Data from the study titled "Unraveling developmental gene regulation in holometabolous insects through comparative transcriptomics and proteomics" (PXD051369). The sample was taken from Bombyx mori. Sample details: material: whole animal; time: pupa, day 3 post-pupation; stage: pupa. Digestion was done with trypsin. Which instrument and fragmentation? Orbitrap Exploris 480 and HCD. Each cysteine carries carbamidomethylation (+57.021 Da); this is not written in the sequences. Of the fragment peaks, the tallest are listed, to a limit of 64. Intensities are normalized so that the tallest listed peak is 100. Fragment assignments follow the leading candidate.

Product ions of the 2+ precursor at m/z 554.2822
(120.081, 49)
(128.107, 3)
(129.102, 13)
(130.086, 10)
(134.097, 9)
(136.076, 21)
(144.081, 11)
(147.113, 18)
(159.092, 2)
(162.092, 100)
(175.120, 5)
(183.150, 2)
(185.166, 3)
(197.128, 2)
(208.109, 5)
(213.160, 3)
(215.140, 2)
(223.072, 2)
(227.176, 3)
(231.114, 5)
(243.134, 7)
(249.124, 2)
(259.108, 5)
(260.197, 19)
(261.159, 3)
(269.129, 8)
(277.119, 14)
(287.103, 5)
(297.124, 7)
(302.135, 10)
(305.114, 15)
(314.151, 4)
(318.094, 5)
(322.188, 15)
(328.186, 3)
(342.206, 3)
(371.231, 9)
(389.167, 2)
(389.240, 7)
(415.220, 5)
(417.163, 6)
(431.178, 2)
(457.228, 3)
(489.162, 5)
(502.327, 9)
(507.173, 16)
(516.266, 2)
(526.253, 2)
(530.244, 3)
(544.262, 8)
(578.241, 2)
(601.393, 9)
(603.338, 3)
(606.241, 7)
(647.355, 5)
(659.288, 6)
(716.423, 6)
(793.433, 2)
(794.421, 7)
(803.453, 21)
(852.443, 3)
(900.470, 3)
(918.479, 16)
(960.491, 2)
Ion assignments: {"y1 +K": 147.113, "y2 +I": 260.197, "y3 +E": 389.240, "y4 +L": 502.327, "y5 +V": 601.393, "y6 +D": 716.423, "y7 +S": 803.453, "y8 +D": 918.479, "b2 +[Acetyl]-FD": 305.114, "b4 +SD": 507.173, "b5 +V": 606.241, "y1-H2O": 129.102, "y1-NH3": 130.086, "y3-H2O": 371.231, "y8-H2O": 900.470, "b2-H2O": 287.103, "b4-H2O": 489.162, "a1": 162.092, "a2": 277.119, "int. VL-CO": 185.166, "int. VL": 213.160, "int. LE-CO": 215.140, "int. LE": 243.134, "int. SDV": 302.135, "int. DSD": 318.094, "int. DVL": 328.186, "int. SDVL": 415.220, "int. DSDV": 417.163, "int. DVLE": 457.228, "imm(F)": 120.081}
Interpretation: [Acetyl]-FDSDVLEIK
Assignment confidence: very likely
Other contenders: nothing close
Modified residues: acetylation on the N-terminus | Formula: C50H78N10O18 | Explained intensity: 70% | Backbone bonds with an ion: 8 of 8 | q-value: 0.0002 | Source protein: Beta-hexosaminidase (BmGlcNAcase2, A4PHN7) | Position in protein: 51-59 | Precursor neutral mass: 1106.550 Da | Stretches of unproven order: none